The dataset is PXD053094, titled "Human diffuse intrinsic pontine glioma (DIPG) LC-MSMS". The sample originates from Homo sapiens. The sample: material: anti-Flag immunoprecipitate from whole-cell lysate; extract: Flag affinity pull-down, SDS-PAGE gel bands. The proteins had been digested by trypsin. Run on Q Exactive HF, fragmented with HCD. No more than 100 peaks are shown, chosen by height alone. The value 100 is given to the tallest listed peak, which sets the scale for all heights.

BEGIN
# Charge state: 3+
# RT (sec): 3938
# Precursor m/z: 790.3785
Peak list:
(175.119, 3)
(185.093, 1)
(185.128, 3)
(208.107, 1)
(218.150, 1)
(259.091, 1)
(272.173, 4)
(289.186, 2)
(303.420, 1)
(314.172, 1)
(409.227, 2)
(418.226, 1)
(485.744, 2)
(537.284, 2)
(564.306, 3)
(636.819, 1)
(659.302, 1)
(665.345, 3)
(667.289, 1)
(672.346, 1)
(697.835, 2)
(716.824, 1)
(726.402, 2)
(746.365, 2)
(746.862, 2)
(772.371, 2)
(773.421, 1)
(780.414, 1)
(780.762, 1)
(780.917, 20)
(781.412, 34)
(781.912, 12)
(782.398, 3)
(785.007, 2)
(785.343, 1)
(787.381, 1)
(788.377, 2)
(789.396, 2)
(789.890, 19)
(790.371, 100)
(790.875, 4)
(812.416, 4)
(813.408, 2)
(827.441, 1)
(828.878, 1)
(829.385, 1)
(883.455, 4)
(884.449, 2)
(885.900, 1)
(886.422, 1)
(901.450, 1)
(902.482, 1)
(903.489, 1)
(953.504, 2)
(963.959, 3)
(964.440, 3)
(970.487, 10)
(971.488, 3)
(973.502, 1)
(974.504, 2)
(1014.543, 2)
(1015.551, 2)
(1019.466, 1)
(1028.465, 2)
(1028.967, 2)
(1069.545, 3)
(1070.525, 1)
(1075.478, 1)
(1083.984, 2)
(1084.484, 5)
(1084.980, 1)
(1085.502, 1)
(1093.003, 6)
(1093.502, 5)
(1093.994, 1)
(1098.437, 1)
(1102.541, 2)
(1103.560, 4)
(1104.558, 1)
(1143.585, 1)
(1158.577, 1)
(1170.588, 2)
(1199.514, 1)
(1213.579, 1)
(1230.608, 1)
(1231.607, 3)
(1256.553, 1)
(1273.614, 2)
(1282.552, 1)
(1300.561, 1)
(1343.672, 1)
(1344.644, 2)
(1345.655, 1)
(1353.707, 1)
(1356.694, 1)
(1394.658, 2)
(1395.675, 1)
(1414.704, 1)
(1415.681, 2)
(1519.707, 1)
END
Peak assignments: 175.119 = y1 +R, 272.173 = y2 +P, 409.227 = y3 +H, 537.284 = y4 +Q, 665.345 = y5 +Q, 812.416 = y6 +F, 883.455 = y7 +A, 970.487 = y8 +S, 485.744 = y8 2+, 1069.545 = y9 +V, 1170.588 = y10 +T, 1356.694 = y11 +W, 1519.707 = y12 +M(+31.99), 828.878 = y13 2+ +H, 885.900 = y14 2+ +N, 963.959 = y16 2+ +GV, 1028.465 = y17 2+ +E, 1093.003 = y18 2+ +E, 185.128 = b2 +AI, 314.172 = b3 +E, 1199.514 = b10, 1300.561 = b11 +T, 1019.466 = y17-H2O 2+, 1083.984 = y18-H2O 2+, 1084.484 = y18-NH3 2+, 1282.552 = b11-H2O, 790.371 = precursor 3+, 829.385 = y13 2+ iso1, 971.488 = y8 iso1, 1028.967 = y17 2+ iso1, 1084.980 = y18-NH3 2+ iso1, 1093.502 = y18 2+ iso1
Best match: AIEEGVNHM(+31.99)WTVSAFQQHPR
Probability correct: 0.75
Next best: AIEEGVNHMW(+31.99)TVSAFQQHPR, probability 0.10
Precursor neutral mass: 2368.114 Da